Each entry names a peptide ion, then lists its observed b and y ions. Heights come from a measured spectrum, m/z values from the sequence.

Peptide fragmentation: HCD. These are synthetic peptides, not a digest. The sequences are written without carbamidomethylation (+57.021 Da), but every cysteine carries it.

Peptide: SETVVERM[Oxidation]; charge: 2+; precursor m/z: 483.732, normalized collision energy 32
166.053(30) y1
217.082(599) b2
275.636(20) y4^2
318.130(210) b3
322.154(90) y2
325.171(30) y5^2
417.198(20) b4
451.197(260) y3
550.265(999) y4
649.334(320) y5
750.381(569) y6

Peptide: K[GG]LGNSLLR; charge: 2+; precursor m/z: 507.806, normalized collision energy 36
175.119(140) y1
288.203(40) y2
356.229(40) b2
401.287(30) y3
413.251(20) b3
488.319(70) y4
602.362(70) y5
659.383(999) y6
772.468(360) y7

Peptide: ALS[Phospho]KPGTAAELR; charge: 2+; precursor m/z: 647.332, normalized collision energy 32
175.119(30) y1
185.128(20) b2
288.203(100) y2
407.725(70) y8^2
471.772(30) y9^2
559.320(20) y5
660.367(20) y6
717.389(70) y7
814.442(999) y8
942.537(20) y9